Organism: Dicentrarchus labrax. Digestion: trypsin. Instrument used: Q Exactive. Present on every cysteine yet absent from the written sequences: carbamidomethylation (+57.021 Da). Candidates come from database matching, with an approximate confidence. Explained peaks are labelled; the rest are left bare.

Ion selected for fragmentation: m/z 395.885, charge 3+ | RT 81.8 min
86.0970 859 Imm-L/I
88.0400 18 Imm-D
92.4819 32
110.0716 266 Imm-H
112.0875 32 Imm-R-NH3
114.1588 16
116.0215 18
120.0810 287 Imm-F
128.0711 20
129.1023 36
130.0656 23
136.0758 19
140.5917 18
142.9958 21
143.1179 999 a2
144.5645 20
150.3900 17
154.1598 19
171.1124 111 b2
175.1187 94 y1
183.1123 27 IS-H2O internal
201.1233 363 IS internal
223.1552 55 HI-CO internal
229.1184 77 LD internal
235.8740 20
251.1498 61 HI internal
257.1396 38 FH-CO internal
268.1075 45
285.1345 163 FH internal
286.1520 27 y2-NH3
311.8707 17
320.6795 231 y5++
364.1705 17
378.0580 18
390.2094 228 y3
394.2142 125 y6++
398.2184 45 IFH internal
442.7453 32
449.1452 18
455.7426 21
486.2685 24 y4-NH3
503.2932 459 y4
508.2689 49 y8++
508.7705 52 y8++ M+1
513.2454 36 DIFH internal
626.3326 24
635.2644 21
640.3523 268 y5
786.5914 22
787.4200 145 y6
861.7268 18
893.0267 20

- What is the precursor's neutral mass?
  The expression (m/z − 1.00728) × 3 evaluates to 1184.633 Da.

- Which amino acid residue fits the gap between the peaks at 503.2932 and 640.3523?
  The residue mass of histidine (H) is 137.0589, which matches the gap of 137.0591.

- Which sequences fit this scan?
  * GLDIFHISQR (confident, 99%)

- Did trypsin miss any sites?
  None were missed.

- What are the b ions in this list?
  b2.

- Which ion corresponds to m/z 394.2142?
  That's y6++ at m/z 394.2142, in other words the last 6 residues (FHISQR), charge 2+.